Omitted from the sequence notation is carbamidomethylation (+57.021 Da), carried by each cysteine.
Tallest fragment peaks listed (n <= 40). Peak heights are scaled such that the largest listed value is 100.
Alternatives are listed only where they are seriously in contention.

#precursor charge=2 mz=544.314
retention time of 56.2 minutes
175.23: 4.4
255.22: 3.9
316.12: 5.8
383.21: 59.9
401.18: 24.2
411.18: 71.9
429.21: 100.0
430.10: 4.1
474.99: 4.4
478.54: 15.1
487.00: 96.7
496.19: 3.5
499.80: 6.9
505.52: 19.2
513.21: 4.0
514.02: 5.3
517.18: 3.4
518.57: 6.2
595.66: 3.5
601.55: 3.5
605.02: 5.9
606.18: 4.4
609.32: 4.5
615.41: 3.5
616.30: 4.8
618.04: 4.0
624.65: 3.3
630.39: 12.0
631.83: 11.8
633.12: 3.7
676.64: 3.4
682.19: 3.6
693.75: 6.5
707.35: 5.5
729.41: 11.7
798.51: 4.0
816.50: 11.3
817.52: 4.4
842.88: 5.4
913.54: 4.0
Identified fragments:
y9++	487.00
y6	630.39
b7 or y7	729.41
y8	816.50
b6	616.30
y8 13C	817.52
y1	175.23
b9	913.54
y8-H2O	798.51
b2-NH3	255.22
Putative peptide: DRSVTGLIAR
Confidence: very strong
Theoretical neutral mass: 1086.6146 Da | Intensity explained: 28% | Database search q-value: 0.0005 | Taxon: Schizosaccharomyces pombe

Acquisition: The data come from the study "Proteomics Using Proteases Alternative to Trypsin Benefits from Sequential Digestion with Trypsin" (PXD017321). Sample from Schizosaccharomyces pombe OY26. Recorded for this sample: strain: oy26; material: whole cell lysate; extract: in-gel digest with AspN. Digested with Asp-N. Recorded with CID fragmentation (instrument: LTQ Orbitrap Elite). Fragments were measured at unit resolution, so match them within 0.5 m/z.